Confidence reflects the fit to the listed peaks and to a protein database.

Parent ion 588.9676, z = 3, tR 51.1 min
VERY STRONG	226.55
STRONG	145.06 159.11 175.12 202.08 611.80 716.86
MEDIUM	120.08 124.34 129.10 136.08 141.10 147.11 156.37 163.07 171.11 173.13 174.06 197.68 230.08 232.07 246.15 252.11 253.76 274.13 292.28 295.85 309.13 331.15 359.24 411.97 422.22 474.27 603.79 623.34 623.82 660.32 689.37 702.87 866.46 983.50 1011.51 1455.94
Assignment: GGHGISLDEERAPLIGSG, probability 90%
Explained intensity: 29%
Bonds covered: 7 of 17
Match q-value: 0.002
Protein match: Uncharacterized protein (FOMPIDRAFT_1021710, S8EPL3)
Position in protein: 257-274
Observed mass: 1763.881 Da
Peak annotations: 145.06: y2-H2O, 163.07: y2, 202.08: y3-H2O, 252.11: b3, 309.13: b4, 422.22: b5, 611.80: b12²⁺, 660.32: b13²⁺, 716.86: b14²⁺, 1011.51: y10-NH3

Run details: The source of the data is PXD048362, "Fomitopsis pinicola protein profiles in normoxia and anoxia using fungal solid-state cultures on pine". Taxon: Fomitopsis pinicola. Enzyme: trypsin. The measurements were made on Orbitrap Exploris 480.